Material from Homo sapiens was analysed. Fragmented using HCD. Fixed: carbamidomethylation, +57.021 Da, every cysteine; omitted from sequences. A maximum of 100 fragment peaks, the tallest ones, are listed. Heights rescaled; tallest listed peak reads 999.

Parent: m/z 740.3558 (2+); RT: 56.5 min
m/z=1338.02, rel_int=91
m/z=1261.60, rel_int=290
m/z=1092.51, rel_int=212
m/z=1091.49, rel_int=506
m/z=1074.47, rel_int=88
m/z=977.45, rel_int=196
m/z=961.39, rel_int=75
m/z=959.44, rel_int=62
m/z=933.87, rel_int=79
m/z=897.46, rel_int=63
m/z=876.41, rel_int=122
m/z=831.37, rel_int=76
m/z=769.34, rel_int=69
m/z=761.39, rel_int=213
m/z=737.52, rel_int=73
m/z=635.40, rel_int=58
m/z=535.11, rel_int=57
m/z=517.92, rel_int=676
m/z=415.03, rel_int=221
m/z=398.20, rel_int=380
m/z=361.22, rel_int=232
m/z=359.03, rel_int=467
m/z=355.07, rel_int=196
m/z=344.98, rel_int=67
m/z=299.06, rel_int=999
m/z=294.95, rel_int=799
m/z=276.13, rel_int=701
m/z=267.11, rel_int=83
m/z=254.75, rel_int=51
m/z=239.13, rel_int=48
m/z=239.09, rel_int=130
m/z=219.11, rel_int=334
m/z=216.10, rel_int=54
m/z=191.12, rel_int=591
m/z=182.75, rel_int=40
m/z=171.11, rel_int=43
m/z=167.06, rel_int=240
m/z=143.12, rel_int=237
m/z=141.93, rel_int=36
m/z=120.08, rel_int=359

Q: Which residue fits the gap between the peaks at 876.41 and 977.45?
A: The spacing of 101.04 matches threonine (T), whose residue mass is 101.05.

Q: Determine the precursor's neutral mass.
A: With 1.00728 as the proton mass, (m/z − 1.00728) × 2 = 1478.697 Da.

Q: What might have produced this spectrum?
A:
- AFGINTDSLYHEL, 99%

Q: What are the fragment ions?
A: 120.08 = F immonium; 143.12 = int(GI-CO); 171.11 = int(GI); 191.12 = a2; 216.10 = int(NT); 219.11 = b2; 267.11 = int(HE); 276.13 = b3; 398.20 = y3; 761.39 = y6; 876.41 = y7; 959.44 = y8-H2O; 977.45 = y8; 1074.47 = y9-NH3; 1091.49 = y9; 1261.60 = y11